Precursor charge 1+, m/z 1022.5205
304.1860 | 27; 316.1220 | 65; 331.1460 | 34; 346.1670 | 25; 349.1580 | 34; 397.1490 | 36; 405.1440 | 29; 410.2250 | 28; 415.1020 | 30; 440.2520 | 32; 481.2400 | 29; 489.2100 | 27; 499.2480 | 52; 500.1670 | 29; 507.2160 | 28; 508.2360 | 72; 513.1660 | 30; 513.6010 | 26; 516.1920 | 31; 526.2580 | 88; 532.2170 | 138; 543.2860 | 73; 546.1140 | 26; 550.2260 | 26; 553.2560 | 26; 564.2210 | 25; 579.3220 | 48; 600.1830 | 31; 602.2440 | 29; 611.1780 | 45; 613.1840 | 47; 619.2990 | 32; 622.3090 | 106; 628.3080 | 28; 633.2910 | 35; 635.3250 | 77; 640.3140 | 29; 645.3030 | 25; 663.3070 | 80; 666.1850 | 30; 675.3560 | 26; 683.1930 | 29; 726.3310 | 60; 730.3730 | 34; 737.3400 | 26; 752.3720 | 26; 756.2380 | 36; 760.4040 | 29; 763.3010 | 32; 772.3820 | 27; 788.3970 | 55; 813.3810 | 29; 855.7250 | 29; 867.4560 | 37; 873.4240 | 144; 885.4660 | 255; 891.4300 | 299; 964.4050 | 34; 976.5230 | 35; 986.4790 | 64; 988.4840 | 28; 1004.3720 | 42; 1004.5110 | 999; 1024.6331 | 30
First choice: HPNSNLLDL (confident)
Formula: C44H71N13O15 | Calculated mass: 1021.5193 Da | Matched intensity: 56% | Bonds covered: 6 of 8
Fragment assignments:
304.1860 | 27 = unknown; 316.1220 | 65 = int(NSN); 331.1460 | 34 = unknown; 346.1670 | 25 = unknown; 349.1580 | 34 = b_3; 397.1490 | 36 = unknown; 405.1440 | 29 = unknown; 410.2250 | 28 = unknown; 415.1020 | 30 = unknown; 440.2520 | 32 = unknown; 481.2400 | 29 = unknown; 489.2100 | 27 = unknown; 499.2480 | 52 = unknown; 500.1670 | 29 = unknown; 507.2160 | 28 = unknown; 508.2360 | 72 = unknown; 513.1660 | 30 = unknown; 513.6010 | 26 = unknown; 516.1920 | 31 = unknown; 526.2580 | 88 = int(PNSNL); 532.2170 | 138 = b_5-H2O; 543.2860 | 73 = unknown; 546.1140 | 26 = unknown; 550.2260 | 26 = b_5; 553.2560 | 26 = unknown; 564.2210 | 25 = unknown; 579.3220 | 48 = unknown; 600.1830 | 31 = unknown; 602.2440 | 29 = unknown; 611.1780 | 45 = unknown; 613.1840 | 47 = unknown; 619.2990 | 32 = unknown; 622.3090 | 106 = unknown; 628.3080 | 28 = unknown; 633.2910 | 35 = unknown; 635.3250 | 77 = a_6; 640.3140 | 29 = unknown; 645.3030 | 25 = b_6-H2O; 663.3070 | 80 = b_6; 666.1850 | 30 = unknown; 675.3560 | 26 = unknown; 683.1930 | 29 = unknown; 726.3310 | 60 = unknown; 730.3730 | 34 = unknown; 737.3400 | 26 = unknown; 752.3720 | 26 = unknown; 756.2380 | 36 = unknown; 760.4040 | 29 = unknown; 763.3010 | 32 = unknown; 772.3820 | 27 = unknown; 788.3970 | 55 = y_7; 813.3810 | 29 = unknown; 855.7250 | 29 = unknown; 867.4560 | 37 = y_8-H2O; 873.4240 | 144 = b_8-H2O; 885.4660 | 255 = y_8; 891.4300 | 299 = b_8; 964.4050 | 34 = unknown; 976.5230 | 35 = unknown; 986.4790 | 64 = unknown; 988.4840 | 28 = unknown; 1004.3720 | 42 = unknown; 1004.5110 | 999 = p-H2O; 1024.6331 | 30 = unknown

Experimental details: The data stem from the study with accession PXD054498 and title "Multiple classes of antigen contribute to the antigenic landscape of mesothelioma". The analysed material came from Homo sapiens. The sample: material: pleural effusion cells; clinical group: epithelioid malignant pleural mesothelioma; extract: HLA class I peptides (W6/32 immunoprecipitation). No protease was used to prepare these peptides. These spectra were measured on Bruker Daltonics timsTOF series.